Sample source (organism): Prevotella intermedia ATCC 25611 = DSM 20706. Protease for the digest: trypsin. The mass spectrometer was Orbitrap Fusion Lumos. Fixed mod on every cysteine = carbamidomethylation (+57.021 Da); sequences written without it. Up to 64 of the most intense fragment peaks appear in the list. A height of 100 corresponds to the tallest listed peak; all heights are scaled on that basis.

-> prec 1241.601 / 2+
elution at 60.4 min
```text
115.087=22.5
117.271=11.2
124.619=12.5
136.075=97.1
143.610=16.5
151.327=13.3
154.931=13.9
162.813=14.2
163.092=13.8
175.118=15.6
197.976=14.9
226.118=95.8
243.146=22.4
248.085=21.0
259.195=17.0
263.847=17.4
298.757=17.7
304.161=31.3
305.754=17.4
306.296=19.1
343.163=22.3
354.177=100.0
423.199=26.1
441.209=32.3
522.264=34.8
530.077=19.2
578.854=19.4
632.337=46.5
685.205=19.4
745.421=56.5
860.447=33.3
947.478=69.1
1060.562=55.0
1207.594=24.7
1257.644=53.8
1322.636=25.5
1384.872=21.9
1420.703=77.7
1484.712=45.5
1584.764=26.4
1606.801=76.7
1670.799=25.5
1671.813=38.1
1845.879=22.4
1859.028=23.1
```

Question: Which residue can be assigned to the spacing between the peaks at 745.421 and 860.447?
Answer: The residue mass of aspartate (D) is 115.027, which matches the gap of 115.026.

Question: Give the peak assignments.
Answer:
136.08 → imm. Y
175.12 → y(1)+
304.16 → y(2)+
354.18 → internal PQQ
441.21 → b(4)-H2O+
632.34 → y(5)+
745.42 → y(6)+
860.45 → y(7)+
947.48 → y(8)+
1060.56 → y(9)+
1207.59 → y(10)+
1257.64 → y(11)-CH4SO+
1420.70 → y(12)-CH4SO+
1484.71 → y(12)+
1606.80 → y(14)-CH4SO+
1670.80 → y(14)+
1671.81 → y(14)+ isotope

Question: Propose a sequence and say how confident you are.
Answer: [Gln->pyro-Glu]-QIAYPQQSVYNM[Oxidation]LSDLTNIER [almost certain]

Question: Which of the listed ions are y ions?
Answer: y1, y2, y5, y6, y7, y8, y9, y10, y12 and y14.

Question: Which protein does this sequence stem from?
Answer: Polyketide cyclase (CTM50_08805, A0A2D3NDS3), residues 10 to 30 (other genes whose proteins hold it: 3).

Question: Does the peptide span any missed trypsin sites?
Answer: Zero missed sites.

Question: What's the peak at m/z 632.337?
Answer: The ion at m/z 632.337 is y(5)+, corresponding to the last 5 residues (TNIER), charge 1+.